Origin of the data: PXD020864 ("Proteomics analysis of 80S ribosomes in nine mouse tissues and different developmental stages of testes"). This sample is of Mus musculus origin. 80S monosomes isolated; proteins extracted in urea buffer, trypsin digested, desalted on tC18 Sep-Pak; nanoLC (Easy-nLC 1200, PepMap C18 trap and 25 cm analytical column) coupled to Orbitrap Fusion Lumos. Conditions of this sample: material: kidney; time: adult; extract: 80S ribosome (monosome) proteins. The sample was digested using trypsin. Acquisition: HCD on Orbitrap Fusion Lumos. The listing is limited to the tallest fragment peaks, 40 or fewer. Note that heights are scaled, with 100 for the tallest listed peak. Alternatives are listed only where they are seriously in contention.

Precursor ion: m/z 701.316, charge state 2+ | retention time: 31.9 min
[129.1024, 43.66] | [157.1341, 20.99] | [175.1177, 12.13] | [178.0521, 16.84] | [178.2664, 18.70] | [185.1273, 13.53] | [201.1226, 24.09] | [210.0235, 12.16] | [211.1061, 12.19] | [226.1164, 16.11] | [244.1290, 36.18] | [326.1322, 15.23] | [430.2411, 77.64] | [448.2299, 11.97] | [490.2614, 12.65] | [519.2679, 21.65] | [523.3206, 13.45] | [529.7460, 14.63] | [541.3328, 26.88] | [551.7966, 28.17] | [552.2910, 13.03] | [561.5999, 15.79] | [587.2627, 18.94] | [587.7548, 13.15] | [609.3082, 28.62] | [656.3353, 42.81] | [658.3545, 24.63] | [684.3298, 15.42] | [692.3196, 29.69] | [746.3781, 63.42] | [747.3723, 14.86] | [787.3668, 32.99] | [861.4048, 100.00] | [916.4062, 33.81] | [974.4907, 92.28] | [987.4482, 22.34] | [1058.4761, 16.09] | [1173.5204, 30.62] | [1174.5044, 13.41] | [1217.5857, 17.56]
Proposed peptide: EVDAAEMHAIC[Carbamidomethyl]R 99%
Elemental formula: C56H92N18O20S2
Intensity explained: 31%
Organism: Mus musculus
Identified fragments:
- y5, 656.34
- y7, 916.41
- y6, 787.37
- y10, 1173.52
- precursor-H2O++, 692.32
- a2, 201.12
- y8, 987.45
- y4, 519.27
- y10++, 587.26
- y9, 1058.48
- b3-H2O, 326.13
- y9++, 529.75
- b2-H2O, 211.11
- y1, 175.12
- y3, 448.23